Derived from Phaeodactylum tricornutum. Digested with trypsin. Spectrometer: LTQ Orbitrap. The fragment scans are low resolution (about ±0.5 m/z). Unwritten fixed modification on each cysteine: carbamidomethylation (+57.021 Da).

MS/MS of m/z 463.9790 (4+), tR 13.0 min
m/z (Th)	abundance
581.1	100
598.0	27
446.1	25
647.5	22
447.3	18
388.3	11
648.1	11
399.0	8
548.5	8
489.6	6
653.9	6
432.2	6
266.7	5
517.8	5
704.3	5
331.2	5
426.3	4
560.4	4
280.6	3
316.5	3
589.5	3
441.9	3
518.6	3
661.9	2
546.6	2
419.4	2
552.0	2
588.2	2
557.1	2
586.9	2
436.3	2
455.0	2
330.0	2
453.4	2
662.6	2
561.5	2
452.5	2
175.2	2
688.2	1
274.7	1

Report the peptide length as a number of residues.
Residue count: 16.

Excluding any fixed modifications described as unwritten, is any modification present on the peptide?
No, none.

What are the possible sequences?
{"IPHVIVCGHYECGGVR": "99%"}

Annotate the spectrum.
331.2 = y3, 388.3 = y4, 399.0 = y10^3, 517.8 = y9^2, 560.4 = b5, 561.5 = b5 isotope, 581.1 = y15^3, 598.0 = y10^2, 647.5 = y11^2

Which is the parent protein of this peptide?
Carbonic anhydrase (CA, Q945G8), residues 145 to 160.